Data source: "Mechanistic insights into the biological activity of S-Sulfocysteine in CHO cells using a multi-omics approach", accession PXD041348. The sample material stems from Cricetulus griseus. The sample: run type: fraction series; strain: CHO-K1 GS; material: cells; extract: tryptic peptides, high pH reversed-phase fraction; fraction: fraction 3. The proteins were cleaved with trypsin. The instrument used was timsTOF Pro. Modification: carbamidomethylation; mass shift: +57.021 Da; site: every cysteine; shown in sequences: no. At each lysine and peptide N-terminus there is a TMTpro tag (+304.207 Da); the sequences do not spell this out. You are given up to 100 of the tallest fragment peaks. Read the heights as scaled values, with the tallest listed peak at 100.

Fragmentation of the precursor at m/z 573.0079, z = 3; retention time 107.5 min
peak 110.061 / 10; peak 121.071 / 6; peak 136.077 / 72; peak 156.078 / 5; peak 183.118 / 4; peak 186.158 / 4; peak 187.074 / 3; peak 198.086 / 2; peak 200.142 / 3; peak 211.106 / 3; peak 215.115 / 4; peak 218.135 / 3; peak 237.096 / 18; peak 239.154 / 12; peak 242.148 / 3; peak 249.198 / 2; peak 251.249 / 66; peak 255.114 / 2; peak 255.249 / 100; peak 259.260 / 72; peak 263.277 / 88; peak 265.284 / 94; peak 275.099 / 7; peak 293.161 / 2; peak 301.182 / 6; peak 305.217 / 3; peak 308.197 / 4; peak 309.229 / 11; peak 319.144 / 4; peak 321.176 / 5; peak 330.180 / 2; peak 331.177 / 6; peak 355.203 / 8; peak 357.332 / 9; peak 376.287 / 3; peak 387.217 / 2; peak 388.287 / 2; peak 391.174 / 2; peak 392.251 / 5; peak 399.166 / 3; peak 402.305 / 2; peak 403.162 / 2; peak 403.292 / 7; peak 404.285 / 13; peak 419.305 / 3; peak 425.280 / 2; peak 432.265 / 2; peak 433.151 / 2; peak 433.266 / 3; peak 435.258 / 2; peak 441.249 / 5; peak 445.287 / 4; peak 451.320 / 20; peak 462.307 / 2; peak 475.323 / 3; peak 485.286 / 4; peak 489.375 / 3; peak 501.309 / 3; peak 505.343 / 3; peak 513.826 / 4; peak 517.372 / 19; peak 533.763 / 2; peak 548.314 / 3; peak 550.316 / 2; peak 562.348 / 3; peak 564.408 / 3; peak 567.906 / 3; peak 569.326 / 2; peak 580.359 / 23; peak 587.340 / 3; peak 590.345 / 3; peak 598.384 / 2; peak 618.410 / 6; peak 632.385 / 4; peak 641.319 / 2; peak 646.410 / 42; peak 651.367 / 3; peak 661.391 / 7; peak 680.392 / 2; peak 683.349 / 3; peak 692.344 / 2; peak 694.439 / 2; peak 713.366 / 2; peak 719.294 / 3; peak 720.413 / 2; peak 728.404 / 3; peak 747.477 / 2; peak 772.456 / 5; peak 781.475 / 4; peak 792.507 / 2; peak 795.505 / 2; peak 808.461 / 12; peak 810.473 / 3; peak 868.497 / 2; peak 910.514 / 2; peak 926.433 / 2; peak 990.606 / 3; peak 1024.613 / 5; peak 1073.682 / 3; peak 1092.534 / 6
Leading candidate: VIEYTNLEK
Confidence: very strong
Modified residues: only the fixed ones
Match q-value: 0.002
Observed mass: 1716.002 Da
Order taken from the database: Y4-T5, N6-L7
Fragment annotation: 136.077 imm(Y), 305.217 cleaved tag, 376.287 a1, 404.285 b1, 451.320 y1, 489.375 a2, 517.372 b2, 562.348 y2-H2O, 580.359 y2, 618.410 a3, 646.410 b3, 910.514 b5